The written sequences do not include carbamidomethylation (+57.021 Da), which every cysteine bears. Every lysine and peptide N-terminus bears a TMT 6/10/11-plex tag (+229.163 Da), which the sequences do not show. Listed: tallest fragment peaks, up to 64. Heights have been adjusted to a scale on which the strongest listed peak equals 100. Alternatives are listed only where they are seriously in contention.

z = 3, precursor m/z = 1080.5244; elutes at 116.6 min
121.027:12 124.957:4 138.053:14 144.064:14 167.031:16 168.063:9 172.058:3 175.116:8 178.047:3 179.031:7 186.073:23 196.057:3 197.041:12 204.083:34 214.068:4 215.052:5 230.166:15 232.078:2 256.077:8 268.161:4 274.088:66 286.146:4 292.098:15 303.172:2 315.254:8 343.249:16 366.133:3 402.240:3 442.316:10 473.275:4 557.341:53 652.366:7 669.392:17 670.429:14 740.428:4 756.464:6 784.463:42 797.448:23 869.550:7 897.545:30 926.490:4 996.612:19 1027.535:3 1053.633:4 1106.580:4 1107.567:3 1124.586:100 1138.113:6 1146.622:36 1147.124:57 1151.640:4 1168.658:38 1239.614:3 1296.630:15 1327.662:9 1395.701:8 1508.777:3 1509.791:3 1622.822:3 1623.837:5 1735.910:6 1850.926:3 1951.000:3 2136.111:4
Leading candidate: LVDLNLVGDPT(O-HexNAc1Hex1NeuAc2)EGAPVAVQR (90%)
PTMs: O-linked sugar of composition HexNAc1Hex1NeuAc2 on T11
Precursor error: -12.5 ppm
Share of listed intensity explained: 87%
Bond coverage: 18 of 19
Protein match: Frizzled-3 (Fzd3, Q61086)
Location: 140-159
Taxon: Mus musculus
Measured neutral mass: 3238.551 Da
Ion assignments: {"138.053": "HexNAc fragment oxonium", "144.064": "HexNAc fragment oxonium", "168.063": "HexNAc-2H2O oxonium", "175.116": "y1", "186.073": "HexNAc-H2O oxonium", "204.083": "HexNAc oxonium", "230.166": "whole tag", "268.161": "int(APV)", "274.088": "NeuAc-H2O oxonium", "286.146": "y2-17", "292.098": "NeuAc oxonium", "303.172": "y2", "315.254": "a1", "343.249": "b1", "366.133": "HexHexNAc oxonium", "402.240": "y3", "442.316": "b2", "473.275": "y4", "557.341": "b3", "652.366": "y6-17", "669.392": "y6", "740.428": "y7", "756.464": "a5", "784.463": "b5", "797.448": "y8", "869.550": "a6", "897.545": "b6", "926.490": "y9", "996.612": "b7", "1027.535": "y10", "1053.633": "b8", "1106.580": "y11-18", "1107.567": "y11-17", "1124.586": "y11", "1146.622": "Y0^2+", "1147.124": "Y0^2+ 13C", "1151.640": "b9-17", "1168.658": "b9", "1239.614": "y12", "1296.630": "y13", "1395.701": "y14", "1508.777": "y15", "1509.791": "y15 13C", "1622.822": "y16", "1623.837": "y16 13C", "1735.910": "y17", "1850.926": "y18"}

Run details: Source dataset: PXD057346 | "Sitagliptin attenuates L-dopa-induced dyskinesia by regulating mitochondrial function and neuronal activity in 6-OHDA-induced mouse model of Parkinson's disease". Sample: Mus musculus. Conditions of this sample: run type: fraction series; material: striatum; mixed conditions: vehicle + L-dopa and sitagliptin + L-dopa; fraction: fraction 11. The digestion used trypsin. MS2 spectra: HCD, acquired on Orbitrap Exploris 240.